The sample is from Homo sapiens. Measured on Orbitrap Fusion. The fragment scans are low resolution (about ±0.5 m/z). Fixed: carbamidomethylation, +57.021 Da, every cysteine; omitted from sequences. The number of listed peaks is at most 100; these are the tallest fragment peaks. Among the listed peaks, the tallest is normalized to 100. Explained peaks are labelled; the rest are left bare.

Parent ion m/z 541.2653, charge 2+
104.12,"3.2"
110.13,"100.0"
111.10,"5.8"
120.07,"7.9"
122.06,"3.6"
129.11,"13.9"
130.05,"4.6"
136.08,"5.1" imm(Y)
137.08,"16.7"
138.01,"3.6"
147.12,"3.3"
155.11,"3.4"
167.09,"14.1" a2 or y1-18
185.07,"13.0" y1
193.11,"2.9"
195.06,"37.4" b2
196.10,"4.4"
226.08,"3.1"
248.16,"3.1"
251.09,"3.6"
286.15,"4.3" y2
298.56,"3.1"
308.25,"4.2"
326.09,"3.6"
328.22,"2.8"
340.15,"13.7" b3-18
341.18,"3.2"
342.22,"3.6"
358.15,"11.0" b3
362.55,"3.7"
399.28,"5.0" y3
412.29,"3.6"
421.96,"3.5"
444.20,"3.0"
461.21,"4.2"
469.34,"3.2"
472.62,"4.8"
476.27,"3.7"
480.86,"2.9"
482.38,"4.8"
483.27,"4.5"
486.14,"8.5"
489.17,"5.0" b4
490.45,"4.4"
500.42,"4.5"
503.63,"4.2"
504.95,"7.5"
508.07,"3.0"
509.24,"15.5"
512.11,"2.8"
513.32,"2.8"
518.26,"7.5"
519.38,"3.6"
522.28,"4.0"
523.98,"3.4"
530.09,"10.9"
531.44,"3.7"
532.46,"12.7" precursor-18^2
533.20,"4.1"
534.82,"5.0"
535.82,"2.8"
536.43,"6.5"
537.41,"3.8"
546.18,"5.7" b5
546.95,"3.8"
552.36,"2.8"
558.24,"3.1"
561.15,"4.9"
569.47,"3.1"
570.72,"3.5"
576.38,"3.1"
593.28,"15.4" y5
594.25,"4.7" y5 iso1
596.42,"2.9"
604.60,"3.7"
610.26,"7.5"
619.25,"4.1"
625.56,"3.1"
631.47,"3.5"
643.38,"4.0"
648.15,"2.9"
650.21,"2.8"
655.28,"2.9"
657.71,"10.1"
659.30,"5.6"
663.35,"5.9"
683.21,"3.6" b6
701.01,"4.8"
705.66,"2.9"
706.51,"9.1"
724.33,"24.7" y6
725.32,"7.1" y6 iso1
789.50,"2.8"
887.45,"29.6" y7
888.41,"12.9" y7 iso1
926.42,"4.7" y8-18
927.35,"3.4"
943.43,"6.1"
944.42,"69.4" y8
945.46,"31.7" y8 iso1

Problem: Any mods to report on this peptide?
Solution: Yes, it is modified: a heavy SILAC label on R9.

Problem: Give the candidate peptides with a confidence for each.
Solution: HGYMGHLTR[Label:13C(6)15N(4)] (confidence 99%)